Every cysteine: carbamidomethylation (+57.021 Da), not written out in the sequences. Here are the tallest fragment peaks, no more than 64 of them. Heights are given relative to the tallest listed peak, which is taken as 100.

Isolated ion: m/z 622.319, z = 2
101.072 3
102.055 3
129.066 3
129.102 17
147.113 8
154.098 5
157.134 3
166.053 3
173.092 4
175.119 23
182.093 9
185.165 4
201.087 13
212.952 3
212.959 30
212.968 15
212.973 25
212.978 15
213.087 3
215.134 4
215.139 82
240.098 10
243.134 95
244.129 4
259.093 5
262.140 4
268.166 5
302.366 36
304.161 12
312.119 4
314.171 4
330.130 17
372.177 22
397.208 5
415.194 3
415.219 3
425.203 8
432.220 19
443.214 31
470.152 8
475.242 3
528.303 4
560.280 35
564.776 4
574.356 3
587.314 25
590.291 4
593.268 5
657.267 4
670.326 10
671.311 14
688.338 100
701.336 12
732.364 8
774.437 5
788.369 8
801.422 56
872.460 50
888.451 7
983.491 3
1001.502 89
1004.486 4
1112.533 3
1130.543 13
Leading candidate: LEEAIQQQER, high
Theoretical neutral mass: 1242.6204 Da | Explained intensity: 70% | Bond coverage: 9 of 9 | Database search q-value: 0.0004 | Protein: Chromosome partition protein Smc (smc, A0A378K7T9) | Species: Legionella pneumophila
Fragment ions:
175.119 y1 +R
304.161 y2 +E
432.220 y3 +Q
560.280 y4 +Q
688.338 y5 +Q
801.422 y6 +I
872.460 y7 +A
1001.502 y8 +E
1130.543 y9 +E
243.134 b2 +LE
372.177 b3 +E
443.214 b4 +A
415.194 y3-NH3
670.326 y5-H2O
671.311 y5-NH3
983.491 y8-H2O
1112.533 y9-H2O
425.203 b4-H2O
215.139 a2
415.219 a4
173.092 internal-EA-CO
201.087 internal-EA
259.093 internal-EE
312.119 internal-EEA-H2O
314.171 internal-EAI
330.130 internal-EEA
101.072 imm(Q)
102.055 imm(E)

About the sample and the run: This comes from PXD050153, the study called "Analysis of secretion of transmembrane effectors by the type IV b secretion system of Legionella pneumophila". The sample was sourced from Legionella pneumophila. The peptides come from proteins digested with trypsin. Spectra were acquired by HCD fragmentation; the instrument was Q Exactive.